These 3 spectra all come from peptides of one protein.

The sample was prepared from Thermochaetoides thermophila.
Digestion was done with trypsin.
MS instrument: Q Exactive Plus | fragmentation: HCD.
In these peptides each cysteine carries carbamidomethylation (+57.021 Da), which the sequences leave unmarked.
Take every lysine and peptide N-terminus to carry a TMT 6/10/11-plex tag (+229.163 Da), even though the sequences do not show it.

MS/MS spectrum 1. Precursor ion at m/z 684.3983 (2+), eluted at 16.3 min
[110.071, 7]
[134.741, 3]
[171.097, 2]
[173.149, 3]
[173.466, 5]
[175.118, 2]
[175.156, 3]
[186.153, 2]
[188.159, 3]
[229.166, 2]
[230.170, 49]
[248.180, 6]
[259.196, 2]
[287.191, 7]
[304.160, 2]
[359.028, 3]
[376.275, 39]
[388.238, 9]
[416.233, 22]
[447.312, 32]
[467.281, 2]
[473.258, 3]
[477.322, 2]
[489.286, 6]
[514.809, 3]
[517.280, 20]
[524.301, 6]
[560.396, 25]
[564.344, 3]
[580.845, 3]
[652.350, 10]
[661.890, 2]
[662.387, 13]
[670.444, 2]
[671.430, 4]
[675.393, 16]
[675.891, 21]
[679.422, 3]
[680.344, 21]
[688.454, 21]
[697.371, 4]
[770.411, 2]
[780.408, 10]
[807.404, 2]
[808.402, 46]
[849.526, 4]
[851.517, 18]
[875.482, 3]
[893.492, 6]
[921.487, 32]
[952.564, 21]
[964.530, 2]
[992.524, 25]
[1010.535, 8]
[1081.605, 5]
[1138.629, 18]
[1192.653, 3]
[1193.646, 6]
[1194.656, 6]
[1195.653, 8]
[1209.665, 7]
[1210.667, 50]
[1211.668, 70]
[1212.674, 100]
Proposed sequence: GETYQLAK
Conf.: 0.99
Ions assigned:
  230.17 cleaved tag
  808.40 b5
  376.28 y1
  447.31 y2
  921.49 b6
  560.40 y3
  992.52 b7
  416.23 b2
  952.56 y6
  675.89 p-17^2
  680.34 b4
  688.45 y4
  517.28 b3
  851.52 y5
  675.39 p-18^2
  652.35 a4
  780.41 a5
  388.24 a2
  287.19 b1
  893.49 a6
  489.29 a3
  1081.61 y7
  671.43 y4-17
  259.20 a1
  670.44 y4-18
  964.53 a7

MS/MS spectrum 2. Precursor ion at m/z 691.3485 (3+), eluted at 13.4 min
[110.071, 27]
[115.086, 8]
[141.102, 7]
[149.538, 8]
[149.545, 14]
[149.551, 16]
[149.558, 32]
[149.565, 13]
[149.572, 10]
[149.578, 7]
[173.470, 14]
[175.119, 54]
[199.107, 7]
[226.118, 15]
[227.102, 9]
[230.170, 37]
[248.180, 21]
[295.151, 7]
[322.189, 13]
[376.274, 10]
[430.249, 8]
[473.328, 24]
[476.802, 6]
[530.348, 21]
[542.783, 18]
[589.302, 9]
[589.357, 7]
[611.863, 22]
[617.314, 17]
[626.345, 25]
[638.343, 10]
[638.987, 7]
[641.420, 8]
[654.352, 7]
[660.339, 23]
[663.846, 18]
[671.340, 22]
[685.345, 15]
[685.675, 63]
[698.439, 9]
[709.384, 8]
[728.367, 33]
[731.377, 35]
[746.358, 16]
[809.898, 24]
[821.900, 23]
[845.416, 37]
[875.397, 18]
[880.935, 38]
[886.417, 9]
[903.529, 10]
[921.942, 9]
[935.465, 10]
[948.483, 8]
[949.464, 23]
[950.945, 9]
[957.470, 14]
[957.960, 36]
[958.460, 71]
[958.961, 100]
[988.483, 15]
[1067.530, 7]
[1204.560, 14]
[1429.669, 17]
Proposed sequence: AEGRPQSEIEEYAAHR
Conf.: 0.99
Ions assigned:
  685.68 p-17^3
  175.12 y1
  880.94 b14^2
  845.42 b13^2
  230.17 cleaved tag
  728.37 b11^2
  110.07 Imm-H
  626.35 b4-17
  809.90 b12^2
  949.46 b15^2
  821.90 y14^2
  875.40 y7
  663.85 b10^2
  542.78 b8^2
  617.31 y5
  1429.67 y12
  746.36 y6
  988.48 y8
  685.35 p-18^3
  226.12 PQ internal
  1204.56 y10
  322.19 b4^2
  886.42 y15^2
  430.25 b2
  295.15 y2-17
  1067.53 b8-17

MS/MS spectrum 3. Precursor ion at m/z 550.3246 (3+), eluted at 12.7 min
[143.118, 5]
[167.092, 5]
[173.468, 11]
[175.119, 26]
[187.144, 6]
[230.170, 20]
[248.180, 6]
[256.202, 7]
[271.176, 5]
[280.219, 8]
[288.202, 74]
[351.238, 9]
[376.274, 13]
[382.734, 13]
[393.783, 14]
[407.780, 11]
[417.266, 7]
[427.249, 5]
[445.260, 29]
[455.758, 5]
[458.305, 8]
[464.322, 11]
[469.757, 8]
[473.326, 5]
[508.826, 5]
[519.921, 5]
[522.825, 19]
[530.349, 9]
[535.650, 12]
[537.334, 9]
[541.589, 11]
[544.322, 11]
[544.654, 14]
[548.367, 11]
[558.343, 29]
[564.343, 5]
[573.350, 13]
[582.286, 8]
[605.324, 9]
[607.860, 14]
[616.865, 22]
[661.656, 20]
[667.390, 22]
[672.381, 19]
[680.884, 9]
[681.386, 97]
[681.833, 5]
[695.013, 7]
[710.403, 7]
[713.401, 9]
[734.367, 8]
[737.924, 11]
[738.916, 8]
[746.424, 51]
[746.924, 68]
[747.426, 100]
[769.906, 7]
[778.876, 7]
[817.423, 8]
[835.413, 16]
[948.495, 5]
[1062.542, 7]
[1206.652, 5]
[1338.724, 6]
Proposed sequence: KNLTETSEIR
Conf.: 0.99
Ions assigned:
  681.39 b8^2
  288.20 y2
  175.12 y1
  616.87 b7^2
  230.17 cleaved tag
  522.83 b5^2
  672.38 b8-18^2
  835.41 y7
  544.65 p-17^3
  607.86 b7-18^2
  573.35 b6^2
  544.32 p-18^3
  737.92 b9^2
  407.78 b3^2
  605.32 y5
  351.24 b2^2
  734.37 y6
  458.31 b4^2
  1062.54 y9
  948.50 y8
  271.18 y2-17
  564.34 b6-18^2

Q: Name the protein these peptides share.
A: Fatty acid synthase subunit alpha (CTHT_0037740, G0S866, Chaetomium thermophilum).